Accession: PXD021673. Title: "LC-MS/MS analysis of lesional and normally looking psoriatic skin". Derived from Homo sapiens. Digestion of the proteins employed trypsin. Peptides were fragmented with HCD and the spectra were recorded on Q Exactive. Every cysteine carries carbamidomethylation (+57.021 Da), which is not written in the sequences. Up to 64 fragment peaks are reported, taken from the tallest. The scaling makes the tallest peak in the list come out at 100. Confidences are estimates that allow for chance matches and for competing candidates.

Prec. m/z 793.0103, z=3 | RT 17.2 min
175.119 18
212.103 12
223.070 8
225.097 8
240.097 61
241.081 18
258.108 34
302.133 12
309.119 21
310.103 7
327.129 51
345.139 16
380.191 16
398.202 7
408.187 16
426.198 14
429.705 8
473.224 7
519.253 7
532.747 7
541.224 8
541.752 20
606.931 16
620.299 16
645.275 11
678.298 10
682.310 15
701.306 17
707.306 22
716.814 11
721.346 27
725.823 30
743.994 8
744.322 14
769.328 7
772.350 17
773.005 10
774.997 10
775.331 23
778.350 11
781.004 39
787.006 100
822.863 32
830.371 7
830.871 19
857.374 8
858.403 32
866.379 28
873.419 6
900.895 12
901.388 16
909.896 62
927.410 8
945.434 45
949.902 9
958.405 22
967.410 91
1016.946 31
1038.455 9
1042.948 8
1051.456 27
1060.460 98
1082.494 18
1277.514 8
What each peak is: y1+ +R at 175.119, y4+ +SQE at 519.253, y5+ +T at 620.299, y6+ +T at 721.346, y7+ +H at 858.403, y7++ at 429.705, y8+ +S at 945.434, y8++ at 473.224, y9+ +H at 1082.494, y9++ at 541.752, y12++ +GSH at 682.310, y13++ +S at 725.823, y15++ +GH at 822.863, y16++ +S at 866.379, y17++ +S at 909.896, y18++ +D at 967.410, y19++ +V at 1016.946, y19+++ at 678.298, y20++ +S at 1060.460, y20+++ at 707.306, b2+ +EQ at 258.108, b3+ +S at 345.139, y9-H2O++ at 532.747, y13-H2O++ at 716.814, y16-H2O++ at 857.374, y17-H2O++ at 900.895, y17-NH3++ at 901.388, y18-H2O++ at 958.405, y20-H2O++ at 1051.456, b2-H2O+ at 240.097, b2-NH3+ at 241.081, b3-H2O+ at 327.129, b4-H2O+ at 426.198, b5-H2O+ at 541.224, b13-H2O+ at 1277.514, prec-H2O+++ at 787.006, internal-HS at 225.097, internal-SVD at 302.133
Proposed sequence: EQSVDSSGHSGSHHSHTTSQER
Reliability: very high
Error: +0.7 ppm | Bond coverage: 15 of 21 | Taxon: Homo sapiens | Observed mass: 2376.009 Da | Order taken from the database: E1-Q2, G8-H9, G11-H13, S19-E21